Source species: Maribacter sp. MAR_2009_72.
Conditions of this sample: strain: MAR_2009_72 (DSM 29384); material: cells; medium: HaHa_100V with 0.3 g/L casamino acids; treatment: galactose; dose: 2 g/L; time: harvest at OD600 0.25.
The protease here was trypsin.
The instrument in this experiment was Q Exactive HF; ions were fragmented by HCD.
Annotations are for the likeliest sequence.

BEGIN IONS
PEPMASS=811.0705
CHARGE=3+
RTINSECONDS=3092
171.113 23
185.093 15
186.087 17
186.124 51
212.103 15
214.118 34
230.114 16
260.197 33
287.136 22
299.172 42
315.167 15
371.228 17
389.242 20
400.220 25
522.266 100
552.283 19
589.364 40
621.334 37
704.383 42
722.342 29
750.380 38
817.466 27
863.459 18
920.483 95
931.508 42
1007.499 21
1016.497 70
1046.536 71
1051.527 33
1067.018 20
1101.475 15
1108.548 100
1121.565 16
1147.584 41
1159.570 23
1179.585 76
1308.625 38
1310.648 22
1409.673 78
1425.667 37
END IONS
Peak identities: 260.197 y2 +IK; 389.242 y3 +E; 704.383 y6 +DSI; 817.466 y7 +I; 931.508 y8 +N; 1046.536 y9 +N[Deamidated]; 1147.584 y10 +T; 1310.648 y11 +Y; 1425.667 y12 +D; 1016.497 y18²⁺; 1067.018 y19²⁺ +T; 1159.570 y21²⁺ +GQ; 171.113 b2 +IG; 299.172 b3 +Q; 400.220 b4 +T; 1121.565 b11; 371.228 y3-H2O; 1007.499 y18-H2O²⁺; 552.283 b11-H2O²⁺; 186.087 GQ internal; 212.103 QT-H2O internal; 230.114 QT internal; 287.136 GQT internal
Proposed sequence: IGQTPGTHTIDYTN[Deamidated]NIDSIEIK
ID confidence: 0.95
Competing matches: none
Calculated mass: 2430.1914 Da; Mass error: -0.7 ppm; Share of listed intensity explained: 46%; Bond coverage: 13 of 21; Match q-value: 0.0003; Residues whose order the peaks leave open: P5-I10, D17-I19, I21-K22